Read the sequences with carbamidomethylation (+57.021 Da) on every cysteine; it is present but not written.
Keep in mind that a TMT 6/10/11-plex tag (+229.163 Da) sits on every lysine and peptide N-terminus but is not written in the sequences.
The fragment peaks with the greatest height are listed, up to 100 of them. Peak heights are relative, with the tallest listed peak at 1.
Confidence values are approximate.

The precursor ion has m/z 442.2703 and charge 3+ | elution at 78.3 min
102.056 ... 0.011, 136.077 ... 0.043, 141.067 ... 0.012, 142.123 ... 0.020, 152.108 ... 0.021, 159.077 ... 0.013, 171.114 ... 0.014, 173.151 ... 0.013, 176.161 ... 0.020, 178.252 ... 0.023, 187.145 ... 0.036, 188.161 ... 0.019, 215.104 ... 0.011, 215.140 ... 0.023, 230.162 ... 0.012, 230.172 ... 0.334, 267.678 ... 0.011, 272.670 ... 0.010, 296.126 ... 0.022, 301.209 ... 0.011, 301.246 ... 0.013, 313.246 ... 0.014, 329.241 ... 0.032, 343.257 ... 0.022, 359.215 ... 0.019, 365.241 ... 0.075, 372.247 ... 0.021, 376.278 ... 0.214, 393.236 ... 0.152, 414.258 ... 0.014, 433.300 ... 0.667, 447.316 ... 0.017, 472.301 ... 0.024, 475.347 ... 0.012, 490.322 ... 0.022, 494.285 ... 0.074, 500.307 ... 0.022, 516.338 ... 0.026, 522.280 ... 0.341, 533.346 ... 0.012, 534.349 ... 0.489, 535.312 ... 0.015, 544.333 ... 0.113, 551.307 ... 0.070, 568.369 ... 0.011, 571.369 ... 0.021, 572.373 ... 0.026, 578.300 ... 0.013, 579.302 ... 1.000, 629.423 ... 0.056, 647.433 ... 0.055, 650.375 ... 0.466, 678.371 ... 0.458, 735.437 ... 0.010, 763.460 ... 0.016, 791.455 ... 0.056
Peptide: YEGVLTGK, 0.99
Modifications: only the fixed ones
Calculated monoisotopic mass: 1323.7804 Da
Share of listed intensity explained: 88%
Bonds covered: 7 of 7
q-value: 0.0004
Protein: Glutamate dehydrogenase (Dhaf_4852, B8G0B1)
Location: 187-194
Protein's organism: Desulfitobacterium hafniense
Observed mass: 1323.789 Da
Order taken from the database: none
Explained peaks:
mz,ion
102.06,imm. E
136.08,imm. Y
141.07,internal-TG-18
159.08,internal-TG
187.15,internal-LT-28
215.14,internal-LT
230.17,cleaved tag
267.68,y3(2+)
365.24,a1
376.28,y1
393.24,b1
433.30,y2
494.29,a2
516.34,y3-18
522.28,b2
534.35,y3
551.31,a3
579.30,b3
629.42,y4-18
647.43,y4
650.38,a4
678.37,b4
763.46,a5
791.46,b5

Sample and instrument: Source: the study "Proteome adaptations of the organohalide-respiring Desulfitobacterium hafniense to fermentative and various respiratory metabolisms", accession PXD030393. Source species: Desulfitobacterium hafniense DCB-2. Sample details: strain: DCB-2; material: cells; extract: OFF-Gel peptide fraction; fraction: 07. The proteins underwent trypsin digestion. Instrument and fragmentation method: Orbitrap Fusion Lumos, HCD.